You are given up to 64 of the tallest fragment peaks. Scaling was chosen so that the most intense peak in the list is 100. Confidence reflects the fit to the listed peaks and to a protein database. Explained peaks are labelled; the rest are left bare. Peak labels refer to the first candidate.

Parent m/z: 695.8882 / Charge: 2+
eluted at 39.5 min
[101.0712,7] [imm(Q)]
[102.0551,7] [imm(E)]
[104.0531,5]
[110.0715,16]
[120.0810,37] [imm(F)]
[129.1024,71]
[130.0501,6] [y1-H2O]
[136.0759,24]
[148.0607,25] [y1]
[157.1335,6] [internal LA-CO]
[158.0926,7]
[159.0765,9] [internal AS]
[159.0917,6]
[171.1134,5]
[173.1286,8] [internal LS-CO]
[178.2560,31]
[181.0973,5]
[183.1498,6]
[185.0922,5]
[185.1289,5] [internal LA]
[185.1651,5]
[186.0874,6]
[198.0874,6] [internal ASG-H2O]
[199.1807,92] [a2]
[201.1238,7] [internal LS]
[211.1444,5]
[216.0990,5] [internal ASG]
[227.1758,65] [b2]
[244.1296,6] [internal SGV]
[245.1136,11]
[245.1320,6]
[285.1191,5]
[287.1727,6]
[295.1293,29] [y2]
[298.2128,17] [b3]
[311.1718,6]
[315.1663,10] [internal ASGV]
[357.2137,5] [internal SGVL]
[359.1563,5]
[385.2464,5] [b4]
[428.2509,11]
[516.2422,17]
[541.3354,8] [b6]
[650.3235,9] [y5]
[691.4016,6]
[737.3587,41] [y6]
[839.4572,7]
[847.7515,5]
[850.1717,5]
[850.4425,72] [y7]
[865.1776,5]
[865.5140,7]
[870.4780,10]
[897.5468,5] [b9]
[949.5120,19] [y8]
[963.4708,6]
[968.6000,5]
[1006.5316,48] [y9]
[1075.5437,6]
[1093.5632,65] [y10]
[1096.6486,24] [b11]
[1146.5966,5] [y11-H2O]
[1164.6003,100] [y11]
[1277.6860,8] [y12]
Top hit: LLASGVLSRAQFE, 0.99
Elemental formula: C62H103N17O19 | Calculated monoisotopic mass: 1389.7616 Da | Explained intensity: 70% | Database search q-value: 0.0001 | Protein match: Plectin (PLEC, Q15149) | Location: 3454-3466 | Taxon: Homo sapiens | Precursor neutral mass: 1389.762 Da | Order not shown by the fragments: A10-Q11

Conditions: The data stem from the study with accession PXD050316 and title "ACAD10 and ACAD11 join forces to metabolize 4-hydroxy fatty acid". Origin (species): Homo sapiens. The study examines how ACAD10 and ACAD11 metabolize 4-hydroxy fatty acids and how ACAD10 is internally cleaved during maturation. This dataset contains proteomic analysis of HA-tagged ACAD10 pulled down from HepG2 cells, used to map the internal cleavage site of ACAD10 by searching with trypsin or GluC (semi-specific) digestion settings. Experimental condition: material: cell lysate affinity pull-down; extract: anti-HA pull-down. The protease used was Glu-C. Tandem mass spectra were obtained on Orbitrap Fusion Lumos by means of HCD fragmentation.